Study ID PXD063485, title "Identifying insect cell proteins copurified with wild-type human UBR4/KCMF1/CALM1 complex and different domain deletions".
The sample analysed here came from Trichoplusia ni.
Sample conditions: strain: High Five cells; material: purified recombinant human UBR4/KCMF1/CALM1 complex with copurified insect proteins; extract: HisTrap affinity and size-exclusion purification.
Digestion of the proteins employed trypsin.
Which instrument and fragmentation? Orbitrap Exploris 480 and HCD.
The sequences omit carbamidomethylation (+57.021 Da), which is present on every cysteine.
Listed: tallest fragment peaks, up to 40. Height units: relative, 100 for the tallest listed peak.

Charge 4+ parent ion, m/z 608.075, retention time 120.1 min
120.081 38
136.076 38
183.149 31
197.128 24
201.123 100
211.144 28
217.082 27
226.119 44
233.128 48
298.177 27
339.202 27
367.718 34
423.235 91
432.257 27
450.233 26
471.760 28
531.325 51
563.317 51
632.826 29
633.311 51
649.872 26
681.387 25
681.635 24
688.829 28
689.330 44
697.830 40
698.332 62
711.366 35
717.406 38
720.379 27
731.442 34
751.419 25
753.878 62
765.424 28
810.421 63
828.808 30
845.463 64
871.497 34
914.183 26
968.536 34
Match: TNDPLVAVLNQFSQHFERVSK
Estimated confidence: highly likely, 90%
Mods: none | Share of listed intensity explained: 16% | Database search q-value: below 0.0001 | Protein's organism: Trichoplusia ni | Neutral mass: 2428.271 Da | Stretches of unproven order: T1-A7, V8-L9, N10-Q11, F12-H15, F16-K21
Explained peaks:
120.081  Imm-F
632.826  y10²⁺
711.366  b7
753.878  y12²⁺
765.424  y6
810.421  precursor³⁺